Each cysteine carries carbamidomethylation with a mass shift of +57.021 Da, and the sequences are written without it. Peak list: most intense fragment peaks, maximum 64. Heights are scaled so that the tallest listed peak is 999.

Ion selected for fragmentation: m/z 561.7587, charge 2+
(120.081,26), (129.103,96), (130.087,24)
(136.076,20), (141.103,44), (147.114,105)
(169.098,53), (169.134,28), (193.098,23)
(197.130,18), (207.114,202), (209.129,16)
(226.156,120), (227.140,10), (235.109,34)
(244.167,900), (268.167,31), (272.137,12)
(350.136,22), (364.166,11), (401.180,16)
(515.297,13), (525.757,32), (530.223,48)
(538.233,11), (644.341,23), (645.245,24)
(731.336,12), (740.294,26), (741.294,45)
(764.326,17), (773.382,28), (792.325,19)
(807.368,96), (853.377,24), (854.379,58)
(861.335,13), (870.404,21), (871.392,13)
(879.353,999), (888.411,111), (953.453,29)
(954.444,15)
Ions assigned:
F immonium	120.08
y1-H2O	129.10
y1-NH3	130.09
y1	147.11
a2	207.11
y2-H2O	226.16
y2-NH3	227.14
b2	235.11
y2	244.17
internal-RD	272.14
b3	350.14
internal-ERD	401.18
y4	515.30
internal-DEER	530.22
y5	644.34
b6	764.33
y6	773.38
b7-H2O	861.34
y7-H2O	870.40
y7-NH3	871.39
b7	879.35
y7	888.41
Match: SFDEERDPK [confident]
PTMs: none | Elemental formula: C47H71N13O19 | Theoretical neutral mass: 1121.4989 Da | Share of listed intensity explained: 82% | From protein: Cold shock protein (Beta-ribbon, CspA family) (SAMN05444581_11311, A0A1I4B4B4) | Peptide ends: one end was not made by the enzyme | Residues whose order the peaks leave open: S1-F2

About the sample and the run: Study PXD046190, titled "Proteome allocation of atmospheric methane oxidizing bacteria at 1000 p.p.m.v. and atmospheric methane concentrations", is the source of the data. The study covers Methylocystis rosea SV97 and Methylocapsa palsarum. The study asks how atmospheric methane-oxidizing bacteria adjust their proteome to grow on air. Filter cultures of three strains (Methylocapsa gorgona MG08, Methylocystis rosea SV97, Methylocapsa palsarum NE2) were grown on air (~1.9 p.p.m.v. CH4) for seven months or on ~1000 p.p.m.v. CH4 in air for two weeks. Their proteomes were compared by label-free LC-MS/MS. Recorded for this sample: strain: MG08; material: cells from filter culture. Enzyme: trypsin. Spectra from Orbitrap Exploris 480, fragmentation method HCD.